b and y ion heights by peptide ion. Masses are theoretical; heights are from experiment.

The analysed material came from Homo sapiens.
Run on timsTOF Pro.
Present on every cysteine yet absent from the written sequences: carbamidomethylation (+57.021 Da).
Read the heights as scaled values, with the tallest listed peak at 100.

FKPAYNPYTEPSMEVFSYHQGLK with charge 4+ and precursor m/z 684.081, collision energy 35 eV
276.171: 44 (b2); 445.277: 70 (y4); 491.245: 100 (b8 2+); 582.336: 44 (y5); 607.324: 67 (b5); 669.829: 75 (y11 2+)
721.367: 20 (b6); 761.872: 54 (y13 2+); 832.431: 68 (y7); 979.500: 42 (y8); 981.483: 30 (b8); 1078.568: 54 (y9)

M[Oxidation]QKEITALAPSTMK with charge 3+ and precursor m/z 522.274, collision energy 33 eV
374.207: 86 (y7 2+); 466.233: 51 (y4); 533.239: 79 (b4); 563.286: 100 (y5); 634.323: 55 (y6); 646.323: 59 (b5)
709.390: 90 (y13 2+); 747.407: 74 (y7); 818.408: 63 (b7); 818.444: 20 (y8); 931.492: 70 (b8)

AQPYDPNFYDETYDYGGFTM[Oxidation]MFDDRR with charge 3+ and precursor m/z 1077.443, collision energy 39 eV
446.247: 27 (y3); 460.219: 66 (b4); 561.274: 11 (y4); 575.246: 63 (b5); 672.299: 39 (b6); 756.324: 100 (y12 2+)
1010.414: 60 (y16 2+); 1149.459: 30 (y18 2+); 1280.015: 39 (y20 2+); 1328.541: 7 (y21 2+); 1516.113: 59 (y24 2+)